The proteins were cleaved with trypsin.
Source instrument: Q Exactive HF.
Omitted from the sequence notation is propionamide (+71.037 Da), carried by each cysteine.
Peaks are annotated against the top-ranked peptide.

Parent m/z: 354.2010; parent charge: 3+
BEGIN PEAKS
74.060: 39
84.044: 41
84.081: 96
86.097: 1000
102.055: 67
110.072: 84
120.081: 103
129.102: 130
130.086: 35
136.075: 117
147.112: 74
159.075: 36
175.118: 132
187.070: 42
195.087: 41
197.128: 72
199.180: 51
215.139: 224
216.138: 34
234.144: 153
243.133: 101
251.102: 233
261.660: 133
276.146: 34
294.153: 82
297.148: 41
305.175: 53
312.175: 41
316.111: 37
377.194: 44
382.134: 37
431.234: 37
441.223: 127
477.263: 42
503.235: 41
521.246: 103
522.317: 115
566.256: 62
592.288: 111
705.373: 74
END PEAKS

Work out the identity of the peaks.
y1 +K	147.112
y1++	74.060
y2 +S	234.144
y4 +KD	477.263
y5 +D	592.288
y6 +I	705.373
b2 +LE	243.133
y1-H2O	129.102
y1-NH3	130.086
a2	215.139
immonium E-H2O	84.044
immonium K-NH3	84.081
immonium L/I	86.097
immonium E	102.055

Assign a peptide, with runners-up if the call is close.
* LEIIDKDSK (confident)
Probable co-eluting peptide: HGVFVGSAMR/3 at m/z 354.18, with y1 175.118, b2 195.087, b3 294.153, y3 377.194, b4 441.223, y5 521.246